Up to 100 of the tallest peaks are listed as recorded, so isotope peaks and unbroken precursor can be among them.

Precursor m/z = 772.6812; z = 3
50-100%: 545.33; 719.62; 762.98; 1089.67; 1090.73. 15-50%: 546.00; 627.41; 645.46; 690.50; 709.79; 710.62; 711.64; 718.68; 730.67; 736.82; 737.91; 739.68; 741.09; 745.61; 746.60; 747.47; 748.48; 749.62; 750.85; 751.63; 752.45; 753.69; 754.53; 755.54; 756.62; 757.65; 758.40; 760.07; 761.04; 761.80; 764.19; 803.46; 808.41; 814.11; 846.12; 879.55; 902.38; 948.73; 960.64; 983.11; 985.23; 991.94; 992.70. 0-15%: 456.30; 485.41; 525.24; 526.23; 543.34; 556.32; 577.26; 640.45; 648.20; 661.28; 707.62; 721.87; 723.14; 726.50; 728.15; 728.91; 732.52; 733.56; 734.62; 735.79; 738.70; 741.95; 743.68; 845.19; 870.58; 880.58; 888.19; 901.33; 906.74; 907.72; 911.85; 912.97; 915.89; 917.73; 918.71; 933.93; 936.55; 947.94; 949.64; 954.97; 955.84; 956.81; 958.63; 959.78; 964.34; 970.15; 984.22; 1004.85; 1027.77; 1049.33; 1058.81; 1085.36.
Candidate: YGIPC[+57.0215]VLN[+0.9840]GSDLM[+15.9949]AC[+57.0215]AQTGSGK - 0.70
Neutral mass: 2315.022 Da
What each peak is: y6 577.26; y7 648.20; b13-H2O++ 710.62; b13++ 719.62; y15++ 757.65; b7 803.46; y8 808.41; y16++ 814.11; b16++ 870.58; y9 879.55; y9 iso1 880.58; b18++ 985.23; y19++ 991.94

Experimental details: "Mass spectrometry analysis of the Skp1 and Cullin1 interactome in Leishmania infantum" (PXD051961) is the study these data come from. The sample analysed here came from Leishmania infantum. Experimental condition: material: promastigote cells; genotype: 3xmyc-mCherry::SKP1 tagged; treatment: anti-myc pull-down, bait SKP1; extract: anti-myc immunoprecipitate, on-bead tryptic digest. Protein digestion was performed with trypsin. How were the spectra acquired? On LTQ Orbitrap Velos, using CID. MS2 resolution: low (0.5 m/z tolerance).